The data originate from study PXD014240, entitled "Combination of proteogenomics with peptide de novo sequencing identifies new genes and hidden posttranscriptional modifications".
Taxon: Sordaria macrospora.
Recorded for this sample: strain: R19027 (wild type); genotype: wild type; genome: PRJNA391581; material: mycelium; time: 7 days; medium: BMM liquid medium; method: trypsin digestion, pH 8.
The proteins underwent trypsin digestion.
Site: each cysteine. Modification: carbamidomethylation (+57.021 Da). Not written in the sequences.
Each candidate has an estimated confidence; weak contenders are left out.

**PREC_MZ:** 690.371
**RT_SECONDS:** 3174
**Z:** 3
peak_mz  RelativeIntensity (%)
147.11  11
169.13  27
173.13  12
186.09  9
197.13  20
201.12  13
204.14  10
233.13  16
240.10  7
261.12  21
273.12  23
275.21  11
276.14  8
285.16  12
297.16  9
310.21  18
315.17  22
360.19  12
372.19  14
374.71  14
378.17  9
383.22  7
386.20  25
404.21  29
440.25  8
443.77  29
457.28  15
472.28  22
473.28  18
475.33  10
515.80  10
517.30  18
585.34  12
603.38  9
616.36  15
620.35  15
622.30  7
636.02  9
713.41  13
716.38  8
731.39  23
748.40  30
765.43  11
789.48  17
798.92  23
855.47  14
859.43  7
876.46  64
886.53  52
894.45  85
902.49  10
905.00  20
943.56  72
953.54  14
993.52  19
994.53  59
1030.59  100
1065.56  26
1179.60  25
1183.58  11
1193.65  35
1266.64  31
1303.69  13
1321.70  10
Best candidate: YPVLFQQYSGPVSQTVKK, 0.90
Modifications: none
Calculated monoisotopic mass: 2068.0993 Da
Explained intensity: 58%
Cleavages seen: 15 of 17
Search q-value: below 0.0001
Protein: Probable dipeptidyl-aminopeptidase B (SMACR_05958, A0A8S8ZUQ2)
Residues: 678-695
Organism: Sordaria macrospora
Precursor neutral mass: 2068.091 Da
Residues whose order the peaks leave open: V12-S13, T15-V16
Peak assignments:
- 147.11: y(1)
- 275.21: y(2)
- 475.33: y(4)
- 603.38: y(5)
- 789.48: y(7)
- 886.53: y(8)
- 443.77: y(8) 2+
- 943.56: y(9)
- 472.28: y(9) 2+
- 1030.59: y(10)
- 515.80: y(10) 2+
- 1193.65: y(11)
- 1321.70: y(12)
- 798.92: y(14) 2+
- 855.47: y(15) 2+
- 905.00: y(16) 2+
- 953.54: y(17) 2+
- 636.02: y(17) 3+
- 261.12: b(2)
- 360.19: b(3)
- 473.28: b(4)
- 620.35: b(5)
- 748.40: b(6)
- 876.46: b(7)
- 1183.58: b(10)
- 1303.69: y(12)-H2O
- 716.38: y(13)-H2O 2+
- 859.43: b(7)-NH3
- 233.13: a(2)
- 169.13: internal-PV-CO
- 197.13: internal-PV
- 276.14: internal-FQ
- 310.21: internal-PVL
- 457.28: internal-PVLF
- 585.34: internal-PVLFQ
Probable co-eluting peptide: ISNAVYDVIAEGK, charge 2, m/z 689.86; its peaks: b(2) 201.12, y(2) 204.14, b(3) 315.17, b(4) 386.20, y(4) 404.21, y(5) 517.30, y(6) 616.36, y(7) 731.39, y(8) 894.45, y(9) 993.52